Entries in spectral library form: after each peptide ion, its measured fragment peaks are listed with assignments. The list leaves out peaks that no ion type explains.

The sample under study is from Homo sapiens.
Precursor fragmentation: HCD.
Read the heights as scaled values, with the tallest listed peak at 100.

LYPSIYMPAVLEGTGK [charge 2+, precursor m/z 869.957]
129.102 [10] y1-H2O, 136.075 [74] Imm-Y, 157.097 [24] int(PS-CO), 167.081 [44] int(PS-H2O), 169.097 [8] int(PA),
185.092 [85] int(PS), 186.123 [12] y2-H2O, 201.122 [11] int(SI), 204.134 [8] y2, 249.159 [78] a2,
261.123 [8] int(YP), 268.165 [10] int(PAV), 277.153 [46] b2, 280.165 [84] int(PSI-H2O), 295.110 [11] int(YM),
298.175 [60] int(PSI), 346.176 [7] int(SIY-H2O), 362.202 [32] y4, 364.184 [9] int(SIY), 408.193 [11] int(IYM),
433.244 [33] a4, 443.229 [20] b4-H2O, 461.239 [65] b4, 491.245 [26] y5, 510.289 [7] int(PAVLE),
556.310 [8] b5-H2O, 592.279 [23] int(PSIYM), 604.331 [34] y6, 703.399 [10] y7, 731.884 [26] y14^2,
774.433 [9] y8, 853.472 [12] y9-H2O, 1002.526 [72] y10, 1165.590 [100] y11, 1278.673 [27] y12,
1365.706 [26] y13, 1462.763 [25] y14
Match confidence: 0.99

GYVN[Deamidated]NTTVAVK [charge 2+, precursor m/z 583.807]
129.102 [38] y1-H2O, 130.086 [15] y1-NH3, 136.076 [65] Imm-Y, 147.113 [24] y1, 173.128 [6] int(TV-CO),
193.097 [100] a2, 201.123 [10] int(TV), 221.092 [52] b2, 246.180 [5] y2, 317.218 [16] y3,
416.285 [6] y4, 517.335 [4] y5, 618.384 [8] y6, 732.429 [8] y7, 829.442 [6] y8-H2O,
847.450 [51] y8, 946.519 [13] y9
Match confidence: 0.90
Next best: GYVNN[Deamidated]TTVAVK, probability 0.10

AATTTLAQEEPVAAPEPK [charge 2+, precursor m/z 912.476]
129.103 [29] y1-H2O, 143.081 [9] b2, 147.113 [35] y1, 226.156 [9] y2-H2O, 244.130 [13] b3,
244.165 [84] y2, 268.166 [12] int(PVA), 327.167 [17] b4-H2O, 428.216 [41] b5-H2O, 470.261 [88] y4,
523.289 [15] y5-H2O, 541.298 [64] y5, 612.336 [30] y6, 808.449 [77] y8, 937.496 [47] y9,
1066.539 [60] y10, 1177.577 [14] y11-NH3, 1194.591 [49] y11, 1265.630 [100] y12, 1378.700 [30] y13,
1479.744 [30] y14
Match confidence: 0.99

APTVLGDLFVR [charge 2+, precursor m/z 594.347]
120.082 [2] Imm-F, 141.103 [12] a2, 169.098 [28] b2, 171.114 [3] int(LG), 173.129 [6] int(TV-CO),
175.120 [6] y1, 181.098 [4] int(PT-H2O), 183.114 [4] int(TV-H2O), 199.109 [11] int(PT), 201.124 [6] int(TV),
252.136 [13] b3-H2O, 270.148 [23] b3, 280.166 [7] int(PTV-H2O), 286.140 [4] int(LGD), 298.175 [3] int(PTV),
341.220 [6] a4, 351.204 [11] b4-H2O, 369.216 [14] b4, 411.261 [5] int(PTVL), 421.258 [4] y3,
534.343 [25] y4, 558.825 [27] y10^2, 649.369 [11] y5, 706.394 [83] y6, 819.477 [100] y7,
918.540 [33] y8, 1019.585 [42] y9
Match confidence: 0.99

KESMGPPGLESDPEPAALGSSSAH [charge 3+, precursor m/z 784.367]
110.072 [10] Imm-H, 141.102 [6] int(PA-CO), 156.076 [23] y1, 169.098 [9] int(PA), 199.108 [20] int(PE-CO),
227.103 [48] int(PE), 240.135 [38] b2-H2O, 258.146 [7] b2, 353.219 [7] int(PAAL), 476.217 [11] b4,
488.208 [7] y5, 533.245 [10] b5, 545.233 [70] y6, 630.292 [7] b6, 658.322 [33] y7,
729.353 [23] y8, 800.397 [8] y9, 897.446 [100] b9, 1026.500 [8] b10, 1123.545 [33] y12,
1210.529 [10] b12-H2O, 1228.558 [43] b12, 1454.658 [10] b14
Match confidence: 0.99